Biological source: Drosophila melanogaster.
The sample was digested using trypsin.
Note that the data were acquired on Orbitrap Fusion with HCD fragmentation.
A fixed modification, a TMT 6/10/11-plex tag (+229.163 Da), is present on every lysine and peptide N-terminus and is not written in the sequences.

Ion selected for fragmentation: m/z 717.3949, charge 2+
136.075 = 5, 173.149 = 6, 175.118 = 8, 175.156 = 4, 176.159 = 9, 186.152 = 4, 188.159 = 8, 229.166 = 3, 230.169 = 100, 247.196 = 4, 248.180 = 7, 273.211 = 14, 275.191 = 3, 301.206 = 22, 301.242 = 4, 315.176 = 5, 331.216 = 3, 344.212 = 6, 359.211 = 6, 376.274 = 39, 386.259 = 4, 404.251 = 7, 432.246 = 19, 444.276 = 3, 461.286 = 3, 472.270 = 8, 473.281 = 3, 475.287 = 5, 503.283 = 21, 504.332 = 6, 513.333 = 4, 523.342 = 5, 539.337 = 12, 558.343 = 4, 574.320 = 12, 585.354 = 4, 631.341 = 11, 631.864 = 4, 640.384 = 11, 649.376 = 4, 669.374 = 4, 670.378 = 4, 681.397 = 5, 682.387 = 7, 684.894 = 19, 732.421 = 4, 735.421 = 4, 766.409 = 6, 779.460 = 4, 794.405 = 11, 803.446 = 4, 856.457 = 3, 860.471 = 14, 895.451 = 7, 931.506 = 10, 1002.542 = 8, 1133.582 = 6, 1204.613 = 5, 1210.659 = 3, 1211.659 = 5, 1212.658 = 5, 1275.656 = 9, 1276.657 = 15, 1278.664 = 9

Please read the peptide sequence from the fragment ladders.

The precursor m/z of 717.3949 at charge 2+ translates to a neutral mass of 1432.775 Da.

We read the y series from the C-terminus, starting from water plus a proton (19.018):
y1 376.274: +357.256 = K(+229.16)
y2 539.337: +163.063 = Y
y3 640.384: +101.047 = T
y4 803.446: +163.062 = Y
y5 860.471: +57.025 = G
y6 931.506: +71.035 = A
y7 1002.542: +71.036 = A
y8 1133.582: +131.040 = M
Interval from the last y ion to the full peptide (MH+): 300.20 = A with the terminal +229.16

Stepping through the b ions from the N-terminus, beginning from a proton (1.007):
b1 301.206: +300.199 = A with the terminal +229.16
b2 432.246: +131.040 = M
b3 503.283: +71.037 = A
b4 574.320: +71.037 = A
b5 631.341: +57.021 = G
b6 794.405: +163.064 = Y
b7 895.451: +101.046 = T
Step from the final b ion to the whole peptide (MH+ - H2O): 520.32 = maybe K(+229.16) + Y; order not shown

The assignment is AMAAGYTYK, and calculation gives its mass as 1432.779 Da.

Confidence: confident
Peak identities: 136.075 imm. Y, 230.169 whole tag, 273.211 a(1), 301.206 b(1), 376.274 y(1), 404.251 a(2), 432.246 b(2), 475.287 a(3), 503.283 b(3), 539.337 y(2), 574.320 b(4), 631.341 b(5), 640.384 y(3), 766.409 a(6), 794.405 b(6), 803.446 y(4), 860.471 y(5), 895.451 b(7), 931.506 y(6), 1002.542 y(7), 1133.582 y(8)